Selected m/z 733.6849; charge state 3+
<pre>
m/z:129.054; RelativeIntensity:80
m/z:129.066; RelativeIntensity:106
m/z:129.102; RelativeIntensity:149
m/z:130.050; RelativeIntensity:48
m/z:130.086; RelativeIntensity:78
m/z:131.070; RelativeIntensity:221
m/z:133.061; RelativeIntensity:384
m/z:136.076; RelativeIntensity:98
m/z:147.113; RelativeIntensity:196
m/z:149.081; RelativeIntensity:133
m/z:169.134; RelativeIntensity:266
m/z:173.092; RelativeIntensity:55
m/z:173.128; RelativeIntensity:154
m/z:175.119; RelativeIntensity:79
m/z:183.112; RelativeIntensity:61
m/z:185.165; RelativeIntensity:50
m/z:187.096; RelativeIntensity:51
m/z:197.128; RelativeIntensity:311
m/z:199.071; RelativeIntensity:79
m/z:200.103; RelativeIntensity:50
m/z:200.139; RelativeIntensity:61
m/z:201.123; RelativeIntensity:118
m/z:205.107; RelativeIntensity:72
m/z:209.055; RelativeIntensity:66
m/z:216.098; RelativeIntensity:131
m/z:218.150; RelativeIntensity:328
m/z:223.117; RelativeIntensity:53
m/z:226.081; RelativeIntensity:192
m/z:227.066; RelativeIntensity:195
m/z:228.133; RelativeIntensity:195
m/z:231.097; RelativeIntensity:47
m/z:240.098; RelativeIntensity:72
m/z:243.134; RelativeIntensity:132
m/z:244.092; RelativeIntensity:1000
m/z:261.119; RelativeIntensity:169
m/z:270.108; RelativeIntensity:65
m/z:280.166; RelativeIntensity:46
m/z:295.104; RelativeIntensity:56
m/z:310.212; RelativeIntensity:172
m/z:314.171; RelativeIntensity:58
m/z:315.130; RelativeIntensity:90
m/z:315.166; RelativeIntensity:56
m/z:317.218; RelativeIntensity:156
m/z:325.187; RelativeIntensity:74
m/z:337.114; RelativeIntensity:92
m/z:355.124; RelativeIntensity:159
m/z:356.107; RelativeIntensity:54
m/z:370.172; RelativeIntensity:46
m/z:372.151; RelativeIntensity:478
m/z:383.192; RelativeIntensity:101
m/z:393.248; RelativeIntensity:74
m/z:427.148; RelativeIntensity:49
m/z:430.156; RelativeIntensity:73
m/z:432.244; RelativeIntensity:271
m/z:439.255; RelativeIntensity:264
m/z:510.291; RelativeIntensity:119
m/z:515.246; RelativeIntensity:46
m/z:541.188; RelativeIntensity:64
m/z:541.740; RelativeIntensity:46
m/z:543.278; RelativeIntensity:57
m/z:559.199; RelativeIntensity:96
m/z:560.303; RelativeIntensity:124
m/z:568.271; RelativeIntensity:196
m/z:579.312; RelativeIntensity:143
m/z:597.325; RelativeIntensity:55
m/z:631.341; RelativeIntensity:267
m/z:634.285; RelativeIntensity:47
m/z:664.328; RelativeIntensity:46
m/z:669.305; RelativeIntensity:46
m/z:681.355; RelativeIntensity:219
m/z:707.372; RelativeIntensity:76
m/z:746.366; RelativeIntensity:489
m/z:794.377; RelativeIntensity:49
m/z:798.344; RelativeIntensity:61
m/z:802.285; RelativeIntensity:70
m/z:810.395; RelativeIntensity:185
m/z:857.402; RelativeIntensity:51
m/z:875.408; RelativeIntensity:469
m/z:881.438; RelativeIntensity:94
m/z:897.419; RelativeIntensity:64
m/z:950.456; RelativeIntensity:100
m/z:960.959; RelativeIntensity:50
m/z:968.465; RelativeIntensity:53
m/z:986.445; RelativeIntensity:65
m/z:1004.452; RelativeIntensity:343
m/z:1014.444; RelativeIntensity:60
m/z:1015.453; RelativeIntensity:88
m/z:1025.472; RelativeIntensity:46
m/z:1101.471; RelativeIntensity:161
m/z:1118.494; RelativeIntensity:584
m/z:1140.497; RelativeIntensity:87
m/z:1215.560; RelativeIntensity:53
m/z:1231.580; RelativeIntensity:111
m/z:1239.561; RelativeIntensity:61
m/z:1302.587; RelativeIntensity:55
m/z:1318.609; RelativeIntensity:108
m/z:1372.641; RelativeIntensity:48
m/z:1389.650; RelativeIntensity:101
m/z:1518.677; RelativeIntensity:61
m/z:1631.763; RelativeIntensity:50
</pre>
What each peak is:
147.113 → y1 +K
218.150 → y2 +A
317.218 → y3 +V
432.244 → y4 +D
560.303 → y5 +Q
631.341 → y6 +A
746.366 → y7 +D
875.408 → y8 +E
1004.452 → y9 +E
1118.494 → y10 +N
1231.580 → y11 +L
1318.609 → y12 +S
1389.650 → y13 +A
1518.677 → y14 +E
1631.763 → y15 +L
244.092 → b2 +DQ
372.151 → b3 +Q
568.271 → b5 +PV
681.355 → b6 +L
810.395 → b7 +E
881.438 → b8 +A
968.465 → b9 +S
129.102 → y1-18
130.086 → y1-17
200.139 → y2-18
201.123 → y2-17
543.278 → y5-17
857.402 → y8-18
986.445 → y9-18
1101.471 → y10-17
226.081 → b2-18
227.066 → b2-17
355.124 → b3-17
664.328 → b6-17
950.456 → b9-18
216.098 → a2
169.134 → internal-PV-28
197.128 → internal-PV
200.103 → internal-AQ
243.134 → internal-LE
310.212 → internal-PVL
314.171 → internal-LEA
315.130 → internal-DAQ
315.166 → internal-SLN
325.187 → internal-QPV
430.156 → internal-DAQD
439.255 → internal-PVLE
510.291 → internal-PVLEA
597.325 → internal-PVLEAS
Suggested sequence: DQQPVLEASLNEEDAQDVAK (0.99)
Calculated mass: 2198.0339 Da | Precursor error: -0.5 ppm | Share of listed intensity explained: 69% | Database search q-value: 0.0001 | From protein: RCK N-terminal domain-containing protein (MARPO_0055s0072, A0A2R6WVD4) | Protein positions: 327-346
Apparently also in the isolation window: INVDQVEMYAER (2+, m/z 733.85): y1 175.119, b2 228.133, y5 669.305, y6 798.344, y8 1025.472, y9 1140.497, y10 1239.561

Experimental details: In terms of species, the sample is from Marchantia polymorpha. The enzyme used for digestion was trypsin. MS/MS on Orbitrap Exploris 480, fragmentation by HCD.